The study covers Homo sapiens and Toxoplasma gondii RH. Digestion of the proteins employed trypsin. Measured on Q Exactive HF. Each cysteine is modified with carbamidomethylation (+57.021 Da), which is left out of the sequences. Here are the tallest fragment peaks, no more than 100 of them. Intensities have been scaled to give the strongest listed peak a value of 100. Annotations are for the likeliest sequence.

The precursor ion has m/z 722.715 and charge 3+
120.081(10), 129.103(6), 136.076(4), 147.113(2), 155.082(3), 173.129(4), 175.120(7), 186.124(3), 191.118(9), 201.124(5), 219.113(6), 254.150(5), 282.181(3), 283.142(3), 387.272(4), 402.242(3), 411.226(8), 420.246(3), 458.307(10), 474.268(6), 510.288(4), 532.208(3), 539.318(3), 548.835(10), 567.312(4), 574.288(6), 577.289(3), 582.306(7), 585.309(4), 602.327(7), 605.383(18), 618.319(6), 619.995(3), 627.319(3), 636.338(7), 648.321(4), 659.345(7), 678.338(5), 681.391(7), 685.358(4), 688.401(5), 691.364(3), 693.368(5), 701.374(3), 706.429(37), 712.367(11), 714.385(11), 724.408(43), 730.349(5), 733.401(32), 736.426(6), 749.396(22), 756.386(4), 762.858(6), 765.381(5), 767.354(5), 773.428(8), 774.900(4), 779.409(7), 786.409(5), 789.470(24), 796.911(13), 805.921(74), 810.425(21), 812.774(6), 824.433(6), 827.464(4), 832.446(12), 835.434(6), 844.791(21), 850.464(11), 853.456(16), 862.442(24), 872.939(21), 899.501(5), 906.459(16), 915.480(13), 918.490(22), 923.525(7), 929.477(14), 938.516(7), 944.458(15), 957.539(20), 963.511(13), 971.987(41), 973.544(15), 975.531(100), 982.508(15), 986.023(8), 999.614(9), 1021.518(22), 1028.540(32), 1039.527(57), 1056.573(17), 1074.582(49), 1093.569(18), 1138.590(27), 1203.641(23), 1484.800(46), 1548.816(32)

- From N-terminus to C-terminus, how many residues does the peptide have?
  Number of residues: 20.

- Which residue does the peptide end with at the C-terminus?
  R (arginine).

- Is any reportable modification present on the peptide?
  Yes, the peptide bears oxidation on M14.

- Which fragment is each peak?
  175.120: y1 +R, 387.272: y3 +LV, 458.307: y4 +A, 605.383: y5 +F, 706.429: y6 +T, 853.456: y7 +M[+15.9949], 982.508: y8 +E, 1039.527: y9 +G, 1138.590: y10 +V, 1548.816: y14, 774.900: y14(2+), 219.113: b2 +AF, 618.319: b6, 786.409: b8 +PA, 899.501: b9 +I, 1028.540: b10 +E, 688.401: y6-H2O, 835.434: y7-H2O, 975.531: y9-CH4SO, 1021.518: y9-H2O, 1203.641: y11-CH4SO, 191.118: a2, 282.181: internal PAI, 411.226: internal PAIE, 567.312: internal PAIEVG, 120.081: immonium F

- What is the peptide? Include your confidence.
    AFVDGKPAIEVGEM[+15.9949]TFALVR	99%

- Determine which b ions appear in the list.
  b2, b6, b8, b9 and b10.

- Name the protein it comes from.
  (3R)-hydroxymyristoyl ACP dehydrase, putative (BN1205_058970, A0A0F7UUN0, Toxoplasma gondii), residues 212 to 231.

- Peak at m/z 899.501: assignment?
  The peak at m/z 899.501 is the ion b9, which here means the first 9 residues (AFVDGKPAI), charge 1+.